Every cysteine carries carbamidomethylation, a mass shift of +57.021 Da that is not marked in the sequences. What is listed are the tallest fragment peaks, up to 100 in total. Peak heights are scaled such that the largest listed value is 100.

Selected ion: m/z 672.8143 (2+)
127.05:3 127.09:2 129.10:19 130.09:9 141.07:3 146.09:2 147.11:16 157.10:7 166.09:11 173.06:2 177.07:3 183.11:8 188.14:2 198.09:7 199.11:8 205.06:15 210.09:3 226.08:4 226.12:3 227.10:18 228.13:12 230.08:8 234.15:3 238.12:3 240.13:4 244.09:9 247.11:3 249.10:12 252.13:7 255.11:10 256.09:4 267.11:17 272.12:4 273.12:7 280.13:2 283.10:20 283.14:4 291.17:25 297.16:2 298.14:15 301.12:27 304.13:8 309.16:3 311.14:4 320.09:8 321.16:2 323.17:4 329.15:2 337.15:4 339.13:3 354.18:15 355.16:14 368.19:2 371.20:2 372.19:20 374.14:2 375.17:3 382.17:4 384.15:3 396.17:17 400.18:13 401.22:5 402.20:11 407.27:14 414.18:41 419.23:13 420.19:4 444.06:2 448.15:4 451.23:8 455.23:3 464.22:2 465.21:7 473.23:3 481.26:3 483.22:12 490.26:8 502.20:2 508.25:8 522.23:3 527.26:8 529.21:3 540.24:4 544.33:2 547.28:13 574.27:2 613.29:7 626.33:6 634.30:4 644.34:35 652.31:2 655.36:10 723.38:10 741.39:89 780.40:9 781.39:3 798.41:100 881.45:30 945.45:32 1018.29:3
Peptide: GDAGVM[Oxidation]GPPGAQGSK (prob. 99%)
Modifications: oxidation on M6
Molecular formula: C54H89N17O21S
Calculated monoisotopic mass: 1343.6140 Da
Mass error: +0.1 ppm
Intensity explained: 66%
Bonds covered: 13 of 14
Source protein: Macrophage receptor MARCO (MARCO, Q9UEW3)
Residues: 265-279
Organism: Homo sapiens
Measured neutral mass: 1343.614 Da
Residues whose order the peaks leave open: G1-D2
Explained peaks: 147.11 y1; 234.15 y2; 291.17 y3; 419.23 y4; 490.26 y5; 547.28 y6; 644.34 y7; 741.39 y8; 371.20 y8^2+; 798.41 y9; 945.45 y10; 473.23 y10^2+; 173.06 b2; 244.09 b3; 301.12 b4; 400.18 b5; 129.10 y1-H2O; 130.09 y1-NH3; 402.20 y4-NH3; 626.33 y7-H2O; 723.38 y8-H2O; 780.40 y9-H2O; 781.39 y9-NH3; 881.45 y10-CH4SO; 464.22 y10-H2O^2+; 226.08 b3-H2O; 283.10 b4-H2O; 382.17 b5-H2O; 483.22 b6-CH4SO; 529.21 b6-H2O; 540.24 b7-CH4SO; 273.12 a4; 372.19 a5; 157.10 internal-GV; 177.07 internal-M[Oxidation]G-CO; 205.06 internal-M[Oxidation]G; 226.12 internal-PGA; 228.13 internal-AGV; 247.11 internal-VM[Oxidation]; 252.13 internal-GPP; 304.13 internal-GVM[Oxidation]; 309.16 internal-GPPG; 323.17 internal-PPGA; 354.18 internal-PGAQ; 375.17 internal-AGVM[Oxidation]; 451.23 internal-PPGAQ; 508.25 internal-PPGAQG

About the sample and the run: The sample was taken from Homo sapiens. Proteins were cut into peptides with trypsin. Frag. method: HCD.